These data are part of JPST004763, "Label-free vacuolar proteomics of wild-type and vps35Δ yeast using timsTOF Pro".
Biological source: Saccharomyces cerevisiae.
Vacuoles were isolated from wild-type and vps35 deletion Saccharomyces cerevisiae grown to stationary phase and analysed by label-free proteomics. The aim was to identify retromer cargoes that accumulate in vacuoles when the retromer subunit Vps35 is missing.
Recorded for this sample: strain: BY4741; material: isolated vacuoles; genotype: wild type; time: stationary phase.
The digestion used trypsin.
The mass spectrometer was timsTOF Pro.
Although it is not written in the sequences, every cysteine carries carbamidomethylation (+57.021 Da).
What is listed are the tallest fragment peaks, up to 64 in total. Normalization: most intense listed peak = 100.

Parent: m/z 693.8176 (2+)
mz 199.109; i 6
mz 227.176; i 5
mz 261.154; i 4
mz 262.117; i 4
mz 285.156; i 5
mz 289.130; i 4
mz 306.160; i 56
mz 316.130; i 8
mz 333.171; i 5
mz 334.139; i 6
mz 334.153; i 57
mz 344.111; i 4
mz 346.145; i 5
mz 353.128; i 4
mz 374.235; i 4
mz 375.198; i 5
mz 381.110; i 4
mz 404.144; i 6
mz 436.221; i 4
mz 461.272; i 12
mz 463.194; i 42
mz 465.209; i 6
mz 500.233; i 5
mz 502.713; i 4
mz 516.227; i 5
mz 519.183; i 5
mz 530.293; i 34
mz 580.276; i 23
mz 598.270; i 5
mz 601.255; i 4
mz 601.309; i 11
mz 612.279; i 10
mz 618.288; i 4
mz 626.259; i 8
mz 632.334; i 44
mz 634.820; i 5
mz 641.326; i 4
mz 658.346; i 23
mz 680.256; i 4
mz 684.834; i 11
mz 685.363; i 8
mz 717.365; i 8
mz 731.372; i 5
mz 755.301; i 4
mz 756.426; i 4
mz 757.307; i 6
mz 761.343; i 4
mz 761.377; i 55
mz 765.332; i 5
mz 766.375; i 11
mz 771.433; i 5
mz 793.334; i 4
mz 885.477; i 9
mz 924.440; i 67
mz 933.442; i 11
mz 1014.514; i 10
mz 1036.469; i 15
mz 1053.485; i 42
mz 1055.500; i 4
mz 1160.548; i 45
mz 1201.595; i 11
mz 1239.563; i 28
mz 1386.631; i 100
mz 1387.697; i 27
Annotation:
precursor 1386.631
y8 924.440
b2 334.153
a2 306.160
y7 761.377
y6 632.334
y9 1053.485
b3 463.194
y10 1239.563
y9-NH3 1036.469
y4 461.272
int(WE) 316.130
b4 626.259
y2 261.154
y3 374.235
b5 755.301
Candidate: FWEYEGNSINK
Assignment confidence: 99%
Chemical formula: C64H87N15O20 | Precursor error: -3.3 ppm | Bond coverage: 8 of 10 | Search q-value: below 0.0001 | From protein: Protein disulfide-isomerase MPD1 (MPD1, Q12404) | Neutral mass: 1385.621 Da | Order not fixed by the main ion series: G6-N7, N10-K11